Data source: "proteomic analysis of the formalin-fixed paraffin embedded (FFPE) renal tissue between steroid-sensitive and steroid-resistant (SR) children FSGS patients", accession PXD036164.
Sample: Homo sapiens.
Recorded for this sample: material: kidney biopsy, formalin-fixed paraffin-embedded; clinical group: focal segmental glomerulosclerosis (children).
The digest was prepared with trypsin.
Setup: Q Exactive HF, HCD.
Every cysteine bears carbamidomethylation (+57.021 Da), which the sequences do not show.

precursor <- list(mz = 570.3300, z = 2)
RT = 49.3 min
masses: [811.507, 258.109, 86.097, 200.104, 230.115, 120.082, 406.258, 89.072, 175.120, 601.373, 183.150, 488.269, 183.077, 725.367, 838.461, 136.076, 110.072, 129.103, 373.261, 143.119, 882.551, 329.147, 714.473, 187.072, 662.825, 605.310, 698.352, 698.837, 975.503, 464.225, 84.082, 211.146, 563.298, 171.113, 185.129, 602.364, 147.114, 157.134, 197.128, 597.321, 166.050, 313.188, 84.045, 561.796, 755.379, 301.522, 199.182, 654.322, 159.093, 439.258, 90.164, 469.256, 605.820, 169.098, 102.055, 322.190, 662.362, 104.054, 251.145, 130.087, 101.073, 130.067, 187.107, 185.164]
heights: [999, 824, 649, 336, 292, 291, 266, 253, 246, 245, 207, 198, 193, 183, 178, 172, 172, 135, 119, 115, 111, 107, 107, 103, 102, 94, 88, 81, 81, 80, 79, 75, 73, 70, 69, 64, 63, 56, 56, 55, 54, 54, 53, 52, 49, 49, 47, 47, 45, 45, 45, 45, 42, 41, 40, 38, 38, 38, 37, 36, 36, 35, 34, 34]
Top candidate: (fo)-TGAAPIIDVVR
Est. probability: 0.80
Interpreted peaks: 175.120 y1; 373.261 y3; 601.373 y5; 811.507 y7; 406.258 y7^2+; 882.551 y8; 187.072 b2; 258.109 b3; 329.147 b4; 102.055 a1; 230.115 a3; 169.098 internal AP; 183.150 internal PI-CO; 200.104 internal GAA; 211.146 internal PI; 439.258 internal PIID; 86.097 Imm-L/I